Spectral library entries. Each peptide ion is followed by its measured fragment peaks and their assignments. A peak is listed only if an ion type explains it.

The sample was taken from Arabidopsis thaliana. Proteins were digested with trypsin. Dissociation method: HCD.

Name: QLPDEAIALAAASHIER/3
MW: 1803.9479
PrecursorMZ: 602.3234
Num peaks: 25
175.119 12 y1
214.155 70 a2
225.122 11 b2-17
242.149 16 b2
256.166 14 internal-AIA
316.115 15 internal-DEA
342.130 36 internal-PDE
356.693 8 y6^2+
413.166 64 internal-PDEA
521.945 11 y15^3+
526.252 10 internal-PDEAI
554.304 15 y4
597.290 24 internal-PDEAIA
636.298 13 b6-18
641.337 32 y5
712.372 45 y6
765.396 9 y7-18
783.412 68 y7
820.413 10 b8-18
838.431 9 b8
854.449 97 y8
967.532 52 y9
1038.569 100 y10
1151.651 29 y11
1222.693 11 y12
Certainty: 99%